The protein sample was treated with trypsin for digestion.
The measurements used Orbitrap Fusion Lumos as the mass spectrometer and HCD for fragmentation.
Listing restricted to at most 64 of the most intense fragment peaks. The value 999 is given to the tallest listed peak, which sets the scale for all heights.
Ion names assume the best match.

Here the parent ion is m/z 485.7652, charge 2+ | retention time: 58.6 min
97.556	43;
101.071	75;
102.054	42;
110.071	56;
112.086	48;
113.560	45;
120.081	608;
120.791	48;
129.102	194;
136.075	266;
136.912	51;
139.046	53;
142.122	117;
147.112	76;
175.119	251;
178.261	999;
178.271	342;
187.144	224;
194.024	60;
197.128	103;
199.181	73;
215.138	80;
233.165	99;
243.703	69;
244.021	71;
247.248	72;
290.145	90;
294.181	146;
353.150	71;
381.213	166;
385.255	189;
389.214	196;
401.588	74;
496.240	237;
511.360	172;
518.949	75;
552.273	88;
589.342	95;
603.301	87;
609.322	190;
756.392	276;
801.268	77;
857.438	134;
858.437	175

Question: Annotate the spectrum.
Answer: [(147.112, "y1"), (294.181, "y2"), (381.213, "y3"), (496.240, "y4"), (609.322, "y5"), (756.392, "y6"), (857.438, "y7"), (215.138, "b2"), (129.102, "y1-H2O"), (197.128, "b2-H2O"), (187.144, "a2"), (120.081, "imm(F)")]

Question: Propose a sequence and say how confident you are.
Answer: LTFLN[Deamidated]SFK
Reliability: 0.99
Also possible: -

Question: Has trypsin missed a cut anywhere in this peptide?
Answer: No, none.

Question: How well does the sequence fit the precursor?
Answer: By calculation the m/z is 485.7658, which means an error of -1.3 ppm.

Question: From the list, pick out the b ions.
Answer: b2.

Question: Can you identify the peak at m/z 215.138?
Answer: At m/z 215.138: b2, corresponding to the first 2 residues (LT), charge 1+.